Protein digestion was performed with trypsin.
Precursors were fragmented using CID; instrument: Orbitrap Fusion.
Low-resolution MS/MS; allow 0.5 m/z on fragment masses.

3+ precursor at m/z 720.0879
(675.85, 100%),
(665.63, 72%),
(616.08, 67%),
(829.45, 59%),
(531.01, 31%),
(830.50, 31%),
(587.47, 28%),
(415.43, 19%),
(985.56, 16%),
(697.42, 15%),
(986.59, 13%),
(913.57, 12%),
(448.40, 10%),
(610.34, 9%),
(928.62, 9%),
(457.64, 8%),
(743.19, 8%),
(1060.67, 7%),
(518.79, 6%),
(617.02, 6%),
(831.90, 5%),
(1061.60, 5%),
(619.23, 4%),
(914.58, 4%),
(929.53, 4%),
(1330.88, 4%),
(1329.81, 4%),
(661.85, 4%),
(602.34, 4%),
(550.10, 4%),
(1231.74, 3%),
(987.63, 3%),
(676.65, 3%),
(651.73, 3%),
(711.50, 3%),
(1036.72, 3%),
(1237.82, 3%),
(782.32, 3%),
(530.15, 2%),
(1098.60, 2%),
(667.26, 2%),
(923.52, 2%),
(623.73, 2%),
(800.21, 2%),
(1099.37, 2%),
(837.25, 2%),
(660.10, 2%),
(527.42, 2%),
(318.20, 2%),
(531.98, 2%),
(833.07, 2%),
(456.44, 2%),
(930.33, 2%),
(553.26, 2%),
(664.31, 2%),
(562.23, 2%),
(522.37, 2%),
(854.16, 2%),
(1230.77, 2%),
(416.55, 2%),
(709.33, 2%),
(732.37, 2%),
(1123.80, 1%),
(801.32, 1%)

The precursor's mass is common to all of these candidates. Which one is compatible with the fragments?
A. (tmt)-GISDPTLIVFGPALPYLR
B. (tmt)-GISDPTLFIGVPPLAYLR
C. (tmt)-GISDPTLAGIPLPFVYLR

(tmt)-GISDPTLFIGVPPLAYLR, candidate B.

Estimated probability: 0.99
Fragment annotation:
415.43,y7^2
457.64,b7^2
531.01,b8^2
550.10,y10^2
587.47,b9^2
602.34,b4
616.08,b10^2
665.63,b11^2
829.45,y7
830.50,y7+i
913.57,b7
914.58,b7+i
928.62,y8
929.53,y8+i
985.56,y9
1060.67,b8
1061.60,b8+i
1098.60,y10
1230.77,b10
1329.81,b11
1330.88,b11+i